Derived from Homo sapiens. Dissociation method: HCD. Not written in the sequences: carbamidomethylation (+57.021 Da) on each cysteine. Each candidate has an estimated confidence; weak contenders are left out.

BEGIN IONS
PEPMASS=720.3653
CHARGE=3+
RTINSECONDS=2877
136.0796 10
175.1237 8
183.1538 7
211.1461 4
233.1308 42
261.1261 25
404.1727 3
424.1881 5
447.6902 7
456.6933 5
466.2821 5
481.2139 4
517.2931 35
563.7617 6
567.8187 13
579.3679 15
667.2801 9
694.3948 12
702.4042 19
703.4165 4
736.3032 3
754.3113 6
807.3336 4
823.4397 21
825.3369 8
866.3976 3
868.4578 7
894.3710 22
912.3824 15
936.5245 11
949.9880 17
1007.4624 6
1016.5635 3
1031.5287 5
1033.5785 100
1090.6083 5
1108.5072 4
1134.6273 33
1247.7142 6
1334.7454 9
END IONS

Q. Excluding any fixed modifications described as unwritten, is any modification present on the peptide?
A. None to report.

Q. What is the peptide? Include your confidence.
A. PYYGGESASITPLEDLYKR
ID confidence: 99%

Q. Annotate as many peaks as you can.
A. 136.0796 Imm-Y | 211.1461 internal PL | 233.1308 a2 | 261.1261 b2 | 424.1881 b3 | 466.2821 y3 | 481.2139 b4 | 517.2931 y8²⁺ | 567.8187 y9²⁺ | 579.3679 y4 | 667.2801 b6 | 694.3948 y5 | 736.3032 b7-H2O | 754.3113 b7 | 807.3336 b8-H2O | 823.4397 y6 | 868.4578 y16²⁺ | 894.3710 b9-H2O | 912.3824 b9 | 936.5245 y7 | 949.9880 y17²⁺ | 1007.4624 b10-H2O | 1031.5287 y18²⁺ | 1033.5785 y8 | 1108.5072 b11-H2O | 1134.6273 y9 | 1247.7142 y10 | 1334.7454 y11

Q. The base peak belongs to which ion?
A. m/z 1033.5785 = y8; the last 8 residues (PLEDLYKR), charge 1+.